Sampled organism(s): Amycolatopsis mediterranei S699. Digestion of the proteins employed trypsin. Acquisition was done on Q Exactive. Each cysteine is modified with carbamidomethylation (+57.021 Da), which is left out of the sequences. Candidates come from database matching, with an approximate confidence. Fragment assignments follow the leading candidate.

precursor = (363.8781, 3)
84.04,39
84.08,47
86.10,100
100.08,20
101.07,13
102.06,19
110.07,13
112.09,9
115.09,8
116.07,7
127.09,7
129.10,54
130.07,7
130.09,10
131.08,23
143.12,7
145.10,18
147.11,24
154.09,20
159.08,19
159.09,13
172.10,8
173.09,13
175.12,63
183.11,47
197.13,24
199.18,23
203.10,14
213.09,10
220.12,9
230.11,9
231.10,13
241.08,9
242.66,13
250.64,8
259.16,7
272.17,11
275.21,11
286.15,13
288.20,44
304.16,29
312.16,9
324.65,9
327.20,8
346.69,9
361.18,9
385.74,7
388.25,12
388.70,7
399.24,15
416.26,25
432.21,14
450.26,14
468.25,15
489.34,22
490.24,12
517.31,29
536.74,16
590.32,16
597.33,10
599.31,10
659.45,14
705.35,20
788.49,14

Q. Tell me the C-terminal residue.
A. Lysine, i.e. K.

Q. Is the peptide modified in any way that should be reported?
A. No, none.

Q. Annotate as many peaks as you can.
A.
147.11 y1 +K
275.21 y2 +K
489.34 y4 +TL
659.45 y6 +AV
788.49 y7 +E
173.09 b2 +AT
129.10 y1-H2O
130.09 y1-NH3
385.74 y7-H2O^2
450.26 y8-H2O^2
145.10 a2
84.04 E-H2O immonium
84.08 K-NH3 immonium
86.10 L/I immonium
102.06 E immonium

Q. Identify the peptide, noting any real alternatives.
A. ATEEAVTLKK
Estimated confidence: 0.99

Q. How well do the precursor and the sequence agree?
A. The m/z should be 363.8765 in theory, so the error is +4.3 ppm.

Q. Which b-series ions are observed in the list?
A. b2.

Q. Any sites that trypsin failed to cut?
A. 1: after K9.

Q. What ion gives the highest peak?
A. m/z 86.10 is L/I immonium: the immonium ion of leucine or isoleucine.